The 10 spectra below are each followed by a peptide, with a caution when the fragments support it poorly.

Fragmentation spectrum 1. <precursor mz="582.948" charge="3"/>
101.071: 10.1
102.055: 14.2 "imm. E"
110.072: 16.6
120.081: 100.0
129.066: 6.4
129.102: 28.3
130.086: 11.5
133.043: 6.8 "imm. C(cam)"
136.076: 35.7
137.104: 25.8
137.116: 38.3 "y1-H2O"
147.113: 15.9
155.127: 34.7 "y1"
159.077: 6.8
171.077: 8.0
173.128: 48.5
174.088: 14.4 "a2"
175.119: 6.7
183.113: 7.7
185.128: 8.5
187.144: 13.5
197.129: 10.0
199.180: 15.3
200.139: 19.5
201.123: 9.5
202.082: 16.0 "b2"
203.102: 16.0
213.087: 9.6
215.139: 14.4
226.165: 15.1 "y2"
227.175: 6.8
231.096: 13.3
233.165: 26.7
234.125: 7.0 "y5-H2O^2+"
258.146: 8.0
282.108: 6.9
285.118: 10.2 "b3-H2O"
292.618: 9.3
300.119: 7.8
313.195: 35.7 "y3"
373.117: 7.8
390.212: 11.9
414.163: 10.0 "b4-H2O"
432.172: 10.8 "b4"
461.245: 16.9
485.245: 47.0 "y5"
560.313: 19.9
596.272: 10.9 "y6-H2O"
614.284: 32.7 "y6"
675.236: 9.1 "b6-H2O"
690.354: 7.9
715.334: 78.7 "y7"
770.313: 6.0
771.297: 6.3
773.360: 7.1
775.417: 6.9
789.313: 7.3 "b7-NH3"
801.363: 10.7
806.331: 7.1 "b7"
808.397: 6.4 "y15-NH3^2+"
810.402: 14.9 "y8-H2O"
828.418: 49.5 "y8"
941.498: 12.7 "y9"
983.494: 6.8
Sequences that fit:
1) NSTEC[Carbamidomethyl]TLILTEGDSAK[Label:13C(6)15N(2)] [99%]
Monoisotopic mass: 1745.8233 Da
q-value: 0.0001

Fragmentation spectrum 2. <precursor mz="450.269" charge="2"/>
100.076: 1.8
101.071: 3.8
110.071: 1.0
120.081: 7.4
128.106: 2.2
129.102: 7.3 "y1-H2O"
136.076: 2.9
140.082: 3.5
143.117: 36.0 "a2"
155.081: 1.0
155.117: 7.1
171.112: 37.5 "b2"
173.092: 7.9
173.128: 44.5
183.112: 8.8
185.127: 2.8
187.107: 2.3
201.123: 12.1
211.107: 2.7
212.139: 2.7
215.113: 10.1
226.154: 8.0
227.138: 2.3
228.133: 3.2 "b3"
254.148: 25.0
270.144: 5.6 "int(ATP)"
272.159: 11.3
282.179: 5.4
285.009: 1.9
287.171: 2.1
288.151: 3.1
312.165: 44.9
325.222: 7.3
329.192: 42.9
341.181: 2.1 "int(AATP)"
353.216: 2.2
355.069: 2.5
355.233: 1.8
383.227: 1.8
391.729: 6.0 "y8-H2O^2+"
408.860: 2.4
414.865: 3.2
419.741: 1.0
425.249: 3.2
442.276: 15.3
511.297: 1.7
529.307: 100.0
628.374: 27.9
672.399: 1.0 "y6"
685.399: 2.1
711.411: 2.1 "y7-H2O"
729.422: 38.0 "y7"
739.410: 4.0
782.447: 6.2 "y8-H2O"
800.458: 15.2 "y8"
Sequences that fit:
1) VAGAATPK[Carbamidomethyl]K [25%]

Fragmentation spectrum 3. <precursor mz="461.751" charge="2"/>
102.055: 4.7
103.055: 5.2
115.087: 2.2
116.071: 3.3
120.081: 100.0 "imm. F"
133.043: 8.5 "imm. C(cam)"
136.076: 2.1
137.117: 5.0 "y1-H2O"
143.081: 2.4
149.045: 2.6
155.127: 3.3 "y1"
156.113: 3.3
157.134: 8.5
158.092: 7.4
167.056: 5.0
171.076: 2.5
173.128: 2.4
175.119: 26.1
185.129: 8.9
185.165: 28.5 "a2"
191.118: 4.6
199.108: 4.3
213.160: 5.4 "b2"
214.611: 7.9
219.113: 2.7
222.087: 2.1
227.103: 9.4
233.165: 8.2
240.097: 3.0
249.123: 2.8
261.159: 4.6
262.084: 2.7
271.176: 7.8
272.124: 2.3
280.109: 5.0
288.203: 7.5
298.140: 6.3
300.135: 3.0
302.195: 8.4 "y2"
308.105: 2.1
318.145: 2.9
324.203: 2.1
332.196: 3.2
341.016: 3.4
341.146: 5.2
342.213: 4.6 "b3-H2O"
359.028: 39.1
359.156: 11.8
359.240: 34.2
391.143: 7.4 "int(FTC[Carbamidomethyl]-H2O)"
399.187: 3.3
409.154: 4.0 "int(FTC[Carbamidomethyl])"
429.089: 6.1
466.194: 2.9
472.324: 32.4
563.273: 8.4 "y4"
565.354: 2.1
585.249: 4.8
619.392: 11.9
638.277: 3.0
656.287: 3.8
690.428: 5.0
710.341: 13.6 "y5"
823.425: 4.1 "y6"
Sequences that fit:
1) VLFTC[Carbamidomethyl]FK[Label:13C(6)15N(2)] [80%]

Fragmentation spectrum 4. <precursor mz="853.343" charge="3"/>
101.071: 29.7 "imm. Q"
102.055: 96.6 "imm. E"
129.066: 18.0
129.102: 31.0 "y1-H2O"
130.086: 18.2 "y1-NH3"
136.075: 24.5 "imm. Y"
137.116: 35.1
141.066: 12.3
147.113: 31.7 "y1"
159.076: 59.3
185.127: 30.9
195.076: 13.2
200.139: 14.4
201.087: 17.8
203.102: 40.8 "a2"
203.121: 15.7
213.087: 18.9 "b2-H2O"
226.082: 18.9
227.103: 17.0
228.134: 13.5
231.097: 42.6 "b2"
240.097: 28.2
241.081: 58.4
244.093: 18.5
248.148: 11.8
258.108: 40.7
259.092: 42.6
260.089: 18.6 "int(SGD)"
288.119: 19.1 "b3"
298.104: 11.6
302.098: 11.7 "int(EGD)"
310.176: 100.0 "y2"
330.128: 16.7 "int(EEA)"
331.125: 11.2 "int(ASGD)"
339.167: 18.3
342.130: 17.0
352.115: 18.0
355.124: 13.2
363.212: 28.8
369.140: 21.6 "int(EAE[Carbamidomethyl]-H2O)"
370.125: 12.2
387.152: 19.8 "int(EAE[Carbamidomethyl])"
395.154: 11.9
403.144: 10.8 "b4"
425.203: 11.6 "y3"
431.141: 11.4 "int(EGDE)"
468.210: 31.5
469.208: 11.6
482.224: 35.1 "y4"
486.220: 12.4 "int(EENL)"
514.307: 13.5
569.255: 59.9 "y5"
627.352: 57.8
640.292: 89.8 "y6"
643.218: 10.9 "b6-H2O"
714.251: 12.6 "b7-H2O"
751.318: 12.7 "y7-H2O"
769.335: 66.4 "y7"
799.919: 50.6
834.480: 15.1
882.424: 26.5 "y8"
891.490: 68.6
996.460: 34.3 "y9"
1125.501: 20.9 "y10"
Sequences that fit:
1) TEGDEEAE[Carbamidomethyl]EEQEENLEASGDYK [20%]
2) TEGDEEAEEEQE[Carbamidomethyl]ENLEASGDYK [15%]
3) TEGDEEAEEE[Carbamidomethyl]QEENLEASGDYK [15%]
4) TEGDEEAEE[Carbamidomethyl]EQEENLEASGDYK [15%]
The site of the modification is ambiguous.

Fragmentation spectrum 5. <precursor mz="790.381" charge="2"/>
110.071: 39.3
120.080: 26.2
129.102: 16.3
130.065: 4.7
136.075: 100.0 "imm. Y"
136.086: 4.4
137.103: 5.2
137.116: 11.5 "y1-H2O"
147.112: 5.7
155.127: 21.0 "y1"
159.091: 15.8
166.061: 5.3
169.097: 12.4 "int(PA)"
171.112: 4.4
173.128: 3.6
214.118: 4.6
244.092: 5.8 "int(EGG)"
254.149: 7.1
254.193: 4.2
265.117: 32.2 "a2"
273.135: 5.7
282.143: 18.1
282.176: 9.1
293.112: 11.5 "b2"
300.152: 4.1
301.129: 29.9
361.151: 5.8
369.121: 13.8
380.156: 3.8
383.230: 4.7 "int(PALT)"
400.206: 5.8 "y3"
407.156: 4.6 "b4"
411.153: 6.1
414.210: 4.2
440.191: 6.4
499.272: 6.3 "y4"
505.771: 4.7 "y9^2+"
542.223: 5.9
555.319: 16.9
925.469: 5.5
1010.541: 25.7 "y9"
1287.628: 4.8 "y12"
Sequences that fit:
1) YEGGYPALTEVMNK[Label:13C(6)15N(2)] [80%]

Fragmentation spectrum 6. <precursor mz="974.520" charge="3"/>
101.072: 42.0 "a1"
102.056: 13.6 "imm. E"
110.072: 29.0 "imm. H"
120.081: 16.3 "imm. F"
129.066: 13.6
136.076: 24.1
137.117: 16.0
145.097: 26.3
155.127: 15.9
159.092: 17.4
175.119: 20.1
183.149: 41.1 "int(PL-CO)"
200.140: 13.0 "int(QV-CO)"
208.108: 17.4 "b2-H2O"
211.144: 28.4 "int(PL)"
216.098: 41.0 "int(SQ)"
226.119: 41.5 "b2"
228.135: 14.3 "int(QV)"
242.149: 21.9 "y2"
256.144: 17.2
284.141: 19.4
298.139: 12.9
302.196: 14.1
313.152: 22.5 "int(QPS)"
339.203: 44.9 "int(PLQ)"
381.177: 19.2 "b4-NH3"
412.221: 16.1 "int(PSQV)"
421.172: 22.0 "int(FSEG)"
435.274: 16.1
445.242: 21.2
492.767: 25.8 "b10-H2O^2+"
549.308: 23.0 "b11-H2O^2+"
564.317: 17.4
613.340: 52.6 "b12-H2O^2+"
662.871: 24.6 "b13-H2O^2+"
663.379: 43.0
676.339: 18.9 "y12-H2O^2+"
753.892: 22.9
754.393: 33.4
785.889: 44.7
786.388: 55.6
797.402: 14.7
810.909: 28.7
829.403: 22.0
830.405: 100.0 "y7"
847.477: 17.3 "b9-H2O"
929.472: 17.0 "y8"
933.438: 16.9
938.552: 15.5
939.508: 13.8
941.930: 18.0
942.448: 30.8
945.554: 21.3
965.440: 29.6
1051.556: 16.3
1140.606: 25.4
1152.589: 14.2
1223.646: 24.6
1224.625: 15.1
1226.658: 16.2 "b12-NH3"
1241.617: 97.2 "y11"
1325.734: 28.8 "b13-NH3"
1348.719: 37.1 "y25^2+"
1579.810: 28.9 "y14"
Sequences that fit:
1) QPATPLTVGHLQVPLQPSQVPQFSEGR[Label:13C(6)15N(4)] [60%]

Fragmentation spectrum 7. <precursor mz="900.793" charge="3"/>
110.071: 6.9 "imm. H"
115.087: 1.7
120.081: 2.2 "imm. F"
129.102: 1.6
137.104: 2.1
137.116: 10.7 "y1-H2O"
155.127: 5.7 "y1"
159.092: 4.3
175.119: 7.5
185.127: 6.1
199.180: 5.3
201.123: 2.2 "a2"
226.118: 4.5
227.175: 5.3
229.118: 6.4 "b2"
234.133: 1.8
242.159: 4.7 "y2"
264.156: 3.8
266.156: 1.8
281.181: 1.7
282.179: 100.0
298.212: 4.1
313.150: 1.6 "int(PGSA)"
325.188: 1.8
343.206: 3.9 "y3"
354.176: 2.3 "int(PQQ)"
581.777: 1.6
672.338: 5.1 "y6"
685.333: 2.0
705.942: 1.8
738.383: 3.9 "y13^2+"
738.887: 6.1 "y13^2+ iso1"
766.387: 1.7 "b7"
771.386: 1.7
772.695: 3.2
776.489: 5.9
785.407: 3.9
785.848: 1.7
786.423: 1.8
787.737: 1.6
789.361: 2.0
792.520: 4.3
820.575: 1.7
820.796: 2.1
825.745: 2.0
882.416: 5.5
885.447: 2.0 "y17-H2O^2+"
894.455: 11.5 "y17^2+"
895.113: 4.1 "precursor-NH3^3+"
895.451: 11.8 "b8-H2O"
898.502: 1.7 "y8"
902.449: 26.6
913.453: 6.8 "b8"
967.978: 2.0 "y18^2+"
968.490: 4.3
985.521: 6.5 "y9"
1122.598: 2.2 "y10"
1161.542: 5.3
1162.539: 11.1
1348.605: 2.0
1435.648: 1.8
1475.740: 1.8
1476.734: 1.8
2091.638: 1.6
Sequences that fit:
1) IDTGENK[Label:13C(6)15N(2)]FPGSAPQQHSILSNQTSK[Label:13C(6)15N(2)] [90%]
Monoisotopic mass: 2699.3486 Da
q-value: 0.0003

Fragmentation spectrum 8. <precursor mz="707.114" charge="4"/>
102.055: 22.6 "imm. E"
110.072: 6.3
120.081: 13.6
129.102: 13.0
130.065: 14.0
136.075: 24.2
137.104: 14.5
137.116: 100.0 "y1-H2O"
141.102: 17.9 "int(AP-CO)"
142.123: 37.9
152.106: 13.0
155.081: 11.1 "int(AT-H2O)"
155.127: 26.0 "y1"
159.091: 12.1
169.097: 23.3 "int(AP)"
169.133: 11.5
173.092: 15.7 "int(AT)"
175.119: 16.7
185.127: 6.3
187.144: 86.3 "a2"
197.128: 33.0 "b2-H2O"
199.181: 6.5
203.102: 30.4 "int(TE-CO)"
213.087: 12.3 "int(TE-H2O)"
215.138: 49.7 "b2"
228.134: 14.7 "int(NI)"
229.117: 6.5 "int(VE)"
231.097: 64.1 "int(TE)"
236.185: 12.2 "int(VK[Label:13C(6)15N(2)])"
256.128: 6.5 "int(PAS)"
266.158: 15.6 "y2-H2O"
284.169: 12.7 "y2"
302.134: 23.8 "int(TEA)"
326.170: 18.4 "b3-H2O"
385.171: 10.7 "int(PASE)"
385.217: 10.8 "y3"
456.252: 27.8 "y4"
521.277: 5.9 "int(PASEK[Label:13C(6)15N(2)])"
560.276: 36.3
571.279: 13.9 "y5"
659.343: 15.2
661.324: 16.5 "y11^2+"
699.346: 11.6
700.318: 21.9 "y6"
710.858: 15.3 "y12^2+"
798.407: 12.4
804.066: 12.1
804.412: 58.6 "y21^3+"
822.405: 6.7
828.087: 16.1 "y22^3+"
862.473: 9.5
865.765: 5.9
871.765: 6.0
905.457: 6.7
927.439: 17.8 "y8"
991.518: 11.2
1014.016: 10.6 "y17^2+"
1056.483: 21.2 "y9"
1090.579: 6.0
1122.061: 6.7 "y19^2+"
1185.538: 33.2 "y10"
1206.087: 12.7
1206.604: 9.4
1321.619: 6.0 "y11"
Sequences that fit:
1) ITEAPASEK[Label:13C(6)15N(2)]EIVEVK[Label:13C(6)15N(2)]EENIEDATEK[Label:13C(6)15N(2)] [99%]
Monoisotopic mass: 2824.4292 Da
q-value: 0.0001

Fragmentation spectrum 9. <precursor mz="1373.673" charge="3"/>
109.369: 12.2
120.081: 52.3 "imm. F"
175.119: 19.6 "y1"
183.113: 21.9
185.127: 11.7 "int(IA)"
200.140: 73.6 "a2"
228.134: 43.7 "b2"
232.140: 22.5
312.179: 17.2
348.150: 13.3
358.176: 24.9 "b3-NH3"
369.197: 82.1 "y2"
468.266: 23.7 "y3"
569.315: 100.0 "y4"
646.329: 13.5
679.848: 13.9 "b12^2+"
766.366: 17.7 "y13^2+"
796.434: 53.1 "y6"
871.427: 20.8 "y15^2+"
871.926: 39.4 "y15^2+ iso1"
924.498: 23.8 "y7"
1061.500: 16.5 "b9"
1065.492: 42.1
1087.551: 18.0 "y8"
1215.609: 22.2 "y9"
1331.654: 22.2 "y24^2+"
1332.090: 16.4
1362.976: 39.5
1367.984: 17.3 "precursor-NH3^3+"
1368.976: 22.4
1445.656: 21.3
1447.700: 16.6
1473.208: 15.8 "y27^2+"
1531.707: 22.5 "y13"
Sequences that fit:
1) QVFAENKDEIALVLFGTDGTDNPLSGGDQYQNITVH[Carbamidomethyl]R [40%]

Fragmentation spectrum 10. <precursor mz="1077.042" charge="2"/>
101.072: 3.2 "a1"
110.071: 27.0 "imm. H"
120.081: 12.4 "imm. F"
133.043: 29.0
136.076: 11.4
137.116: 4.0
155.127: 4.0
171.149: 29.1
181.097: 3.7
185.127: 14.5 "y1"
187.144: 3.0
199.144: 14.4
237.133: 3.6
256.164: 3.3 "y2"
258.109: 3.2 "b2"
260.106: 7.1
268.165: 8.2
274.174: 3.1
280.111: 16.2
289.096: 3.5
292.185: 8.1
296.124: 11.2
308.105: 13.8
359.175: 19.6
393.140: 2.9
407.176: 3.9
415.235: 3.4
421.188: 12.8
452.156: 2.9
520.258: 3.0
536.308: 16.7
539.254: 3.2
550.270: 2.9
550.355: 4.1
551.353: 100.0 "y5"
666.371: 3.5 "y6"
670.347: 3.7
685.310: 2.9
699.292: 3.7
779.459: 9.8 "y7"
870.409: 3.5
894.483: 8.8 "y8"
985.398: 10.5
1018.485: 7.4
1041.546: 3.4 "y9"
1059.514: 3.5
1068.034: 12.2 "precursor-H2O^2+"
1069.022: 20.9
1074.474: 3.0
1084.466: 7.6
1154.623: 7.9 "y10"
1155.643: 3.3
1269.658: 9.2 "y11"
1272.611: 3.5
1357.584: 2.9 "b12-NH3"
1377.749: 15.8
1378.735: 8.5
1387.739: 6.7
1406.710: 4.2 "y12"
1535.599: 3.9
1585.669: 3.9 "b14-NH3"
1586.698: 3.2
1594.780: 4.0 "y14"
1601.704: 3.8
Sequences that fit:
1) QETSLTSHDLFDIDPVVAR[Label:13C(6)15N(4)] [99%]
Monoisotopic mass: 2152.0676 Da
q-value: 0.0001

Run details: Biological source: Homo sapiens. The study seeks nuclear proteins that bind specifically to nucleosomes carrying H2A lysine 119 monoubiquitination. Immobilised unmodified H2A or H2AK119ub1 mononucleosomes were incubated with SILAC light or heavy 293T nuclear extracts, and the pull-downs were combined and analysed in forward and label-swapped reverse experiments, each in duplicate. SILAC-labelled 293T nuclear extract; pull-down with biotinylated H2A or H2AK119ub1 mononucleosomes on streptavidin beads; light and heavy eluates combined, in-gel digested; nano-LC-MS/MS on Easy nLC 1000 with Q Exactive. Sample details: strain: HEK293T; material: nuclear extract pull-down; extract: mononucleosome pull-down, in-gel digest; bait: H2AK119ub1 mononucleosome and unmodified H2A mononucleosome mixed. The digestion used trypsin. MS instrument: Q Exactive | fragmentation: HCD.